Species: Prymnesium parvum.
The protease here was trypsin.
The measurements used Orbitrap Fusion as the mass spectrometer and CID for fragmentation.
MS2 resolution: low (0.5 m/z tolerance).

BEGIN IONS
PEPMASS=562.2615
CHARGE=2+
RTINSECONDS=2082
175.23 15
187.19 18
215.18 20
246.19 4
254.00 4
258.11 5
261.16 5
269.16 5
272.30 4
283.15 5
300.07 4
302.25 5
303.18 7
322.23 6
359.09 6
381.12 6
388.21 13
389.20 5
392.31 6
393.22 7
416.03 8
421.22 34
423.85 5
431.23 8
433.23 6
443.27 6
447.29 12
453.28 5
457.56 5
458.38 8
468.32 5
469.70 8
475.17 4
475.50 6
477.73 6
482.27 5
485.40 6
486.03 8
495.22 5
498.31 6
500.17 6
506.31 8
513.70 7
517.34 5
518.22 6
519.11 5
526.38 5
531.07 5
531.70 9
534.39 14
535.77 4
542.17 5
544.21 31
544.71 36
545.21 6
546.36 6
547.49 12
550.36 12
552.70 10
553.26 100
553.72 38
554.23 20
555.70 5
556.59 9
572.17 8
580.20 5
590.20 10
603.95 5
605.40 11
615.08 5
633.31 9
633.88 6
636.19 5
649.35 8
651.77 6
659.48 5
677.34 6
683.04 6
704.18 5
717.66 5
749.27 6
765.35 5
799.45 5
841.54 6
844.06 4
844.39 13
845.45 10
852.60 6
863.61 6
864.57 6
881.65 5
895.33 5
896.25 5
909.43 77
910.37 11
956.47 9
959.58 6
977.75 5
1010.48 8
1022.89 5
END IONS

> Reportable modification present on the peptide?
Yes. The peptide carries the following: carbamidomethylation on C5.

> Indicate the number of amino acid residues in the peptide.
Residues: 10.

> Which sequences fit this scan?
LTGSC[+57.0215]ASWNK
Assignment confidence: very high, 99%

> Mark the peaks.
261.16 -> y2; 447.29 -> y3; 534.39 -> y4; 605.40 -> y5; 765.35 -> y6; 909.43 -> y8; 1010.48 -> y9; 215.18 -> b2; 272.30 -> b3; 590.20 -> b6; 677.34 -> b7; 187.19 -> a2; 649.35 -> a7; 553.26 -> parent-18(2+); 910.37 -> y8 iso1

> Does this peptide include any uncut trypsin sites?
None present.

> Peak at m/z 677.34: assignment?
The signal at m/z 677.34 is annotated b7: the first 7 residues (LTGSCAS), charge 1+.

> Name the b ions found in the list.
b2, b3, b6 and b7.

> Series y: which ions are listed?
y2, y3, y4, y5, y6, y8 and y9.